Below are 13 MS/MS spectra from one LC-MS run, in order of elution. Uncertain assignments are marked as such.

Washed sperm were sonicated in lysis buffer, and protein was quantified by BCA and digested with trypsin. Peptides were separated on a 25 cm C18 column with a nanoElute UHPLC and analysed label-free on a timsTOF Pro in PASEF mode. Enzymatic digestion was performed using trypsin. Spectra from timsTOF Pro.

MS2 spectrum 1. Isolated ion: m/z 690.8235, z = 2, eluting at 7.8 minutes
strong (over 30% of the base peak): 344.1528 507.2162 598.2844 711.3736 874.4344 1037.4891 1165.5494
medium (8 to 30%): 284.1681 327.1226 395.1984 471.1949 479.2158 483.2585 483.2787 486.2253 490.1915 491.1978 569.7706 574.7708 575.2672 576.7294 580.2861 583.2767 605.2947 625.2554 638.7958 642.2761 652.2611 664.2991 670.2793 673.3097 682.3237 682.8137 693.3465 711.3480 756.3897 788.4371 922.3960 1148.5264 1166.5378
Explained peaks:
- 284.1681: y(2)
- 327.1226: b(3)-NH3
- 344.1528: b(3)
- 395.1984: y(3)-NH3
- 479.2158: a(4)
- 483.2585: y(4)
- 490.1915: b(4)-NH3
- 507.2162: b(4)
- 574.7708: y(9)-NH3 2+
- 575.2672: y(9)-NH3 2+ isotope
- 583.2767: y(9) 2+
- 598.2844: y(5)
- 638.7958: y(10)-NH3 2+
- 642.2761: a(5)
- 652.2611: b(5)-H2O
- 670.2793: b(5)
- 682.3237: prec-NH3 2+
- 711.3736: y(6)
- 874.4344: y(7)
- 1037.4891: y(8)
- 1148.5264: y(9)-NH3
- 1165.5494: y(9)
Top hit: SQQYYLN(deam)AQHK, 0.98

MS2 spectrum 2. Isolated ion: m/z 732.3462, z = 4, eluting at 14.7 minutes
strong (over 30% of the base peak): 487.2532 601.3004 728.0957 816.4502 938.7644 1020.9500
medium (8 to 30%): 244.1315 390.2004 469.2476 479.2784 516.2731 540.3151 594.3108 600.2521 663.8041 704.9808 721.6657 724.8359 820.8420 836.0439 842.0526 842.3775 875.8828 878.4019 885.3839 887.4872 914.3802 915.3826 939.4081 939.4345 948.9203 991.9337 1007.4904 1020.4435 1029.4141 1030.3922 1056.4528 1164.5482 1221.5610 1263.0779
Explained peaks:
- 244.1315: y(4) 2+
- 390.2004: y(3)
- 469.2476: y(4)-H2O
- 487.2532: y(4)
- 516.2731: b(10) 2+
- 601.3004: y(5)
- 728.0957: prec-NH3 4+
- 816.4502: b(7)
- 875.8828: y(16)-NH3 2+
- 887.4872: b(8)
- 914.3802: y(8)
- 939.4081: y(17)-H2O 2+
- 991.9337: y(18) 2+
- 1020.4435: y(19) 2+
- 1029.4141: y(9)
Top hit: IYKPVSQAGSQQSSHLSVDDS(-h2o)ENPSQR, 0.15 / IYKPVSQAGSQQSSHLSVDD(-h2o)SENPSQR, 0.15 / IYKPVSQAGSQQSSHLSVDDSE(-h2o)NPSQR, 0.10
Localization is not certain.

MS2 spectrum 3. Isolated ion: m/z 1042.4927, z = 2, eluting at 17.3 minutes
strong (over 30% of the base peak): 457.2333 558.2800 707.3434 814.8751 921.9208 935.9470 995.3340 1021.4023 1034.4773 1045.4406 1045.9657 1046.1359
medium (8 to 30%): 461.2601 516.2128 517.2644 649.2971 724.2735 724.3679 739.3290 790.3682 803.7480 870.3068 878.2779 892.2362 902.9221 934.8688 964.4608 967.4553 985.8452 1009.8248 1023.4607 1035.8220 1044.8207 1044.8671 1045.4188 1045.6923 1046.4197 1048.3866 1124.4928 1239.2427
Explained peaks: no ion series assigned
Top hit: not identified

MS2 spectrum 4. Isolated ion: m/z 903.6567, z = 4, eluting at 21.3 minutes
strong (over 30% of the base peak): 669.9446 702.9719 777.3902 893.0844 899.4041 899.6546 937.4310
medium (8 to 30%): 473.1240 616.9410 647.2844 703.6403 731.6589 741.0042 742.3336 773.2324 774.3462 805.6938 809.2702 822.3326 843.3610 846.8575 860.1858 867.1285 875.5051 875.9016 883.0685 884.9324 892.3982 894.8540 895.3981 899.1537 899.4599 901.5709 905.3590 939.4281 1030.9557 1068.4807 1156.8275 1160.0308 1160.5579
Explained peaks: no ion series assigned
Top hit: none found

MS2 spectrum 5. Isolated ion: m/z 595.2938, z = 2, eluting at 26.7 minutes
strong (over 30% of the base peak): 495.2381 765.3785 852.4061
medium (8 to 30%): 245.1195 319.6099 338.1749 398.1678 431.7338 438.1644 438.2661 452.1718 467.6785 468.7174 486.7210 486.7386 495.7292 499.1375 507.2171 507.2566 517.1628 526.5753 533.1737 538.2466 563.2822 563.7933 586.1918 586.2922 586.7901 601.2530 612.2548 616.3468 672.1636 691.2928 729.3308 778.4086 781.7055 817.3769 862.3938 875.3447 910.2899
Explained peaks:
- 486.7386: y(8)-NH3 2+
- 495.2381: y(8) 2+
- 586.2922: prec-H2O 2+
- 586.7901: prec-NH3 2+
- 765.3785: y(6)
- 852.4061: y(7)
Top hit: SIHSQVFESR, 0.55

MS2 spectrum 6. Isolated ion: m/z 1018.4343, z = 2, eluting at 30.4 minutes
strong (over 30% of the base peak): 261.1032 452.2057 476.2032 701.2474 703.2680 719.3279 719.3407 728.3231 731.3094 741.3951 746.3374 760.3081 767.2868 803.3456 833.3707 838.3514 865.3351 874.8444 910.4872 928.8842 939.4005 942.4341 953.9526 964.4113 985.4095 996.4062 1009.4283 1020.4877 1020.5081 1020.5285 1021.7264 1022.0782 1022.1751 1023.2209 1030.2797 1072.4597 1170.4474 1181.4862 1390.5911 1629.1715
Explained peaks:
- 719.3279: y(6)
- 728.3231: b(7)-H2O
- 746.3374: b(7)
- 833.3707: b(8)
- 939.4005: y(16) 2+
- 964.4113: b(9)
- 985.4095: y(8)
- 1009.4283: prec-H2O 2+
- 1072.4597: y(9)
Top hit: TGIQC(cam)SVSMSEHEANTER, 0.40

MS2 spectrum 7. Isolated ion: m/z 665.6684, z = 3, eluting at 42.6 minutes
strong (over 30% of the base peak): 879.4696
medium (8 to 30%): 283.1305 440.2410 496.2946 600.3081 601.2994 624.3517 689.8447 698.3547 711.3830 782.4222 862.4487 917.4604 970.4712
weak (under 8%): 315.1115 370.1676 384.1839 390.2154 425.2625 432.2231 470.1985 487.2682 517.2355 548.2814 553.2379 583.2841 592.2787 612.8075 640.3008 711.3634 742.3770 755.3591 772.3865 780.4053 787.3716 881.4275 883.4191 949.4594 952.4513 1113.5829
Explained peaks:
- 370.1676: int(PGQS)
- 384.1839: int(PASQ)
- 425.2625: y(3)
- 432.2231: int(GLNF)
- 440.2410: y(8) 2+
- 496.2946: y(4)
- 517.2355: int(PGQSF)
- 548.2814: y(10)-H2O 2+
- 583.2841: b(6)-NH3
- 592.2787: int(PASQAH)
- 600.3081: b(6)
- 612.8075: y(11)-NH3 2+
- 624.3517: y(5)
- 689.8447: y(13)-NH3 2+
- 698.3547: y(13) 2+
- 711.3830: y(6)
- 782.4222: y(7)
- 862.4487: y(8)-NH3
- 879.4696: y(8)
- 952.4513: b(10)-NH3
- 1113.5829: y(10)
Top hit: VGLNFS(-h2o)PGQSFPASQAHLR, 0.35

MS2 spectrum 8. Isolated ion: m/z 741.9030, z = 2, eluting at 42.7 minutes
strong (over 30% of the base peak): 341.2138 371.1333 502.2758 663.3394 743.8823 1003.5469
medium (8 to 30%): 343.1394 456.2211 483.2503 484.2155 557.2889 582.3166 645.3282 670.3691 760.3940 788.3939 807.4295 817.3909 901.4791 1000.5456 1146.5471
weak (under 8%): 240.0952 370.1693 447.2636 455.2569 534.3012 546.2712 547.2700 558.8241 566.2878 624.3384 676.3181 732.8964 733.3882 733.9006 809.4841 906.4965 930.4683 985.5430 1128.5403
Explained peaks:
- 370.1693: b(4)
- 455.2569: a(5)
- 483.2503: b(5)
- 546.2712: y(4)
- 582.3166: b(6)
- 732.8964: prec-H2O 2+
- 733.3882: prec-NH3 2+
- 788.3939: y(6)
- 901.4791: y(7)
- 1000.5456: y(8)
Top hit: PGTNIVILEYAHR, 0.85

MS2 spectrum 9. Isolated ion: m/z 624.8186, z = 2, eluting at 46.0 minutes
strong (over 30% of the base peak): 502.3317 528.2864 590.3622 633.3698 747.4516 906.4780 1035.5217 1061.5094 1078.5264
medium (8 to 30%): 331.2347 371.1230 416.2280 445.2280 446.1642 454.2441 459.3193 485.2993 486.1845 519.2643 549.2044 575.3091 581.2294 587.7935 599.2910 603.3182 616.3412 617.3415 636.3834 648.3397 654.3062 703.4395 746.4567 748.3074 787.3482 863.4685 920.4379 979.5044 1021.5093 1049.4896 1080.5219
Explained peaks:
- 331.2347: y(3)
- 416.2280: int(IMK(carb))
- 445.2280: y(7)-NH3 2+
- 446.1642: int(LGDC(cam))
- 485.2993: y(4)-NH3
- 502.3317: y(4)
- 587.7935: y(10)-NH3 2+
- 616.3412: y(5)-NH3
- 633.3698: y(5)
- 746.4567: y(6)
- 906.4780: y(7)
- 1021.5093: y(8)
- 1061.5094: y(9)-NH3
- 1078.5264: y(9)
Top hit: GLGDC(cam)IMK(carb)IAK, 0.90

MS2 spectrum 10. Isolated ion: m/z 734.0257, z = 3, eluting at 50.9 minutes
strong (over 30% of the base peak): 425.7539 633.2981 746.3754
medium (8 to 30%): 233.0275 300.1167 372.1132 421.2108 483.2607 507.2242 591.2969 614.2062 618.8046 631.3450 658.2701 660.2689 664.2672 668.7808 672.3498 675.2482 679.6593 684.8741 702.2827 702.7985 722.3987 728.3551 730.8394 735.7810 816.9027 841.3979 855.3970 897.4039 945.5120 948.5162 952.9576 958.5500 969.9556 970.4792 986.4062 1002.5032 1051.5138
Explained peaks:
- 421.2108: b(3)
- 425.7539: y(7) 2+
- 483.2607: y(8) 2+
- 631.3450: b(5)
- 722.3987: y(6)
- 728.3551: prec-NH3 3+
- 730.8394: b(12)-H2O 2+
- 746.3754: b(6)
- 897.4039: b(15) 2+
Top hit: TYRPLDPDNYDKDLSFIK, 0.85

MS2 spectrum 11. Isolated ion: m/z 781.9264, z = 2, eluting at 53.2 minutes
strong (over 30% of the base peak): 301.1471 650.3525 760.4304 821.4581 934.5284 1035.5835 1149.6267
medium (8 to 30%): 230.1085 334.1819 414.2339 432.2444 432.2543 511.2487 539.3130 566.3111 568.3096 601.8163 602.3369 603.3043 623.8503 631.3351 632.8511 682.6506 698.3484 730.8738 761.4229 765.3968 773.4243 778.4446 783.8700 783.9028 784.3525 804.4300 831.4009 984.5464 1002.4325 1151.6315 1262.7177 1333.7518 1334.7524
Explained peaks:
- 230.1085: b(2)
- 301.1471: b(3)
- 414.2339: b(4)
- 432.2543: y(4)
- 511.2487: b(5)-NH3
- 566.3111: b(10) 2+
- 650.3525: y(6)
- 773.4243: prec-NH3 2+
- 804.4300: y(7)-NH3
- 821.4581: y(7)
- 934.5284: y(8)
- 984.5464: b(9)
- 1035.5835: y(9)
- 1149.6267: y(10)
- 1262.7177: y(11)
- 1333.7518: y(12)
- 1334.7524: y(12) isotope
Top hit: TQALNTLK(carb)AFSGIR, 0.90

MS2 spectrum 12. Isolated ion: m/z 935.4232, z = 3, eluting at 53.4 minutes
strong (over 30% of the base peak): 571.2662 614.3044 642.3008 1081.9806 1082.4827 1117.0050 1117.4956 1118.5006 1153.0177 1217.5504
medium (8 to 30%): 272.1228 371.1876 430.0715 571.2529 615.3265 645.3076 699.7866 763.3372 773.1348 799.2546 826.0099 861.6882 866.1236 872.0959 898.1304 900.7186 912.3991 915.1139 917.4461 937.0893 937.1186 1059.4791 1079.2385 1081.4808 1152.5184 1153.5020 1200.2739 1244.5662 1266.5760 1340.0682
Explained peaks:
- 272.1228: b(3)
- 371.1876: b(4)
- 571.2662: b(6)
- 642.3008: b(7)
- 1059.4791: y(9)
- 1081.4808: y(19) 2+
- 1081.9806: y(19) 2+ isotope
- 1082.4827: y(19) 2+ 2nd isotope
- 1117.0050: y(20) 2+
- 1152.5184: y(21) 2+
- 1153.0177: y(21) 2+ isotope
- 1266.5760: y(23) 2+
Top hit: GDVVEAAPTTTAYHSIMDEYGYEVGK selected as M+1, 0.60

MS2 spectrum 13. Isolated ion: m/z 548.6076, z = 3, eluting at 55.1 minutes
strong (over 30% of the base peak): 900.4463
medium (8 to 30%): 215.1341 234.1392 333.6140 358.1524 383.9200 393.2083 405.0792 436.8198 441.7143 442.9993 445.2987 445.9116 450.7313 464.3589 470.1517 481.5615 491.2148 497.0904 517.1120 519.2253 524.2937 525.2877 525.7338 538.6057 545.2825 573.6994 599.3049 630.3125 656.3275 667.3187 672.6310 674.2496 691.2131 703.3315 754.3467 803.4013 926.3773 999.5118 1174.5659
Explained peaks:
- 215.1341: a(2)
- 234.1392: y(2)
- 358.1524: b(3)
- 441.7143: y(8)-H2O 2+
- 450.7313: y(8) 2+
- 599.3049: y(5)
- 656.3275: y(6)
- 803.4013: y(7)
- 900.4463: y(8)
- 999.5118: y(9)
Top hit: LEDISSVPFGHLDSK, 0.90